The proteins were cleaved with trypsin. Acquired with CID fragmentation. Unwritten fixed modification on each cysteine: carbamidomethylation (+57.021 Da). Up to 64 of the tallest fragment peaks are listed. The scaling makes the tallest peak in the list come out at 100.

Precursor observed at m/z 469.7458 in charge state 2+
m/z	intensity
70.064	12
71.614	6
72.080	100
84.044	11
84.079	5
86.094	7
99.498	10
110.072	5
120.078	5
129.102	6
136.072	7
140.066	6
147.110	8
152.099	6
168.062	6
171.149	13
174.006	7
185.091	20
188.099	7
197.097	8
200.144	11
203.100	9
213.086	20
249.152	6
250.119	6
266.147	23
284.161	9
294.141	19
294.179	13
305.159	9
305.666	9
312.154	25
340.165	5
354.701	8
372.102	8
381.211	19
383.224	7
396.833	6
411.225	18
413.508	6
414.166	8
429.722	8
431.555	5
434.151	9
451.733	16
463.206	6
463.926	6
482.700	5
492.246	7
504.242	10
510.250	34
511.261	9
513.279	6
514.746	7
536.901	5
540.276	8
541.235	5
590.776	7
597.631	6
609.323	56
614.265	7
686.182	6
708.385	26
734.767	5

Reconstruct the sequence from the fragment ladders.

Precursor record: m/z 469.7458 | charge 2+ | neutral mass 937.477 Da.

In the y series, reading runs from the C-terminus and begins at water plus a proton (19.018):
y1 147.110: +128.092 = K
y2 294.179: +147.069 = F
y3 381.211: +87.032 = S
y4 510.250: +129.039 = E
y5 609.323: +99.073 = V
y6 708.385: +99.062 = V
Spacing between the final y ion and MH+: 230.10 = a gap consistent with E + T, or M + V

So far the sequence reads [230.10]VVESFK, with masses in place of the unread parts.

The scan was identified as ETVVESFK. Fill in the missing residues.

ET weighs 230.090, for the gap of 230.10.
Calculated mass 937.476 Da; observed 937.477 Da.

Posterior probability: 0.99
Fragment matches:
| m/z | ion |
|---|---|
| 72.080 | imm. V |
| 84.044 | imm. E-H2O |
| 84.079 | imm. K-NH3 |
| 120.078 | imm. F |
| 129.102 | y1-H2O |
| 147.110 | y1 |
| 203.100 | a2 |
| 213.086 | b2-H2O |
| 294.179 | y2 |
| 305.159 | y5++ |
| 312.154 | b3-H2O |
| 354.701 | y6++ |
| 381.211 | y3 |
| 411.225 | b4-H2O |
| 492.246 | y4-H2O |
| 510.250 | y4 |
| 609.323 | y5 |
| 708.385 | y6 |